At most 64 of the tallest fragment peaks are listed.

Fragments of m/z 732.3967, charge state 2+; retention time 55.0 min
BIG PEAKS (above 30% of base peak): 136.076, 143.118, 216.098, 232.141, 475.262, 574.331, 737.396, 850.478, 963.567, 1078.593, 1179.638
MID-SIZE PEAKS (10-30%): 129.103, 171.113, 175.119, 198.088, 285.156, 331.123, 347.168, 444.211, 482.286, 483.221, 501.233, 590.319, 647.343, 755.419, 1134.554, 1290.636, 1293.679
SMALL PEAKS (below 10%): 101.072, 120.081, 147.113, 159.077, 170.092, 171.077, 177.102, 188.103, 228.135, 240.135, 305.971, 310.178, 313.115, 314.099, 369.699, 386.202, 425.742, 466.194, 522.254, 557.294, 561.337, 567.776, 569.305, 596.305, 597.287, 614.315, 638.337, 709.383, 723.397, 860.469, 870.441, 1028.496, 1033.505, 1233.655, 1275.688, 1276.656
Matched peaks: 175.119 [y1], 232.141 [y2], 347.168 [y3], 475.262 [y4], 574.331 [y5], 737.396 [y6], 850.478 [y7], 425.742 [y7²⁺], 963.567 [y8], 482.286 [y8²⁺], 1078.593 [y9], 1179.638 [y10], 590.319 [y10²⁺], 1293.679 [y11], 647.343 [y11²⁺], 171.113 [b2], 285.156 [b3], 386.202 [b4], 501.233 [b5], 614.315 [b6], 1276.656 [y11-NH3], 638.337 [y11-H2O²⁺], 483.221 [b5-H2O], 596.305 [b6-H2O], 597.287 [b6-NH3], 709.383 [b7-H2O], 143.118 [a2], 723.397 [precursor-H2O²⁺], 188.103 [int NT-CO], 198.088 [int NT-H2O], 216.098 [int NT], 228.135 [int IN], 313.115 [int NTD-H2O], 331.123 [int NTD], 444.211 [int INTD], 136.076 [imm(Y)]
First choice: GINTDLLYVKDGR, probability 99%
Molecular formula: C64H106N18O21
Precursor mass error: +0.6 ppm
Backbone bonds with an ion: 11 of 12
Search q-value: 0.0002
Protein: DNA helicase, UvrD/REP type (CD630_13300, Q18BJ7)
Measured neutral mass: 1462.779 Da

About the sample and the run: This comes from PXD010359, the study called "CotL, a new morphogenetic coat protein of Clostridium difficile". Species sampled: Clostridioides difficile 630. Conditions of this sample: strain: 630; material: spores; extract: total spore proteins, urea 8 M. enzyme=trypsin. Run on Q Exactive HF, fragmented with HCD.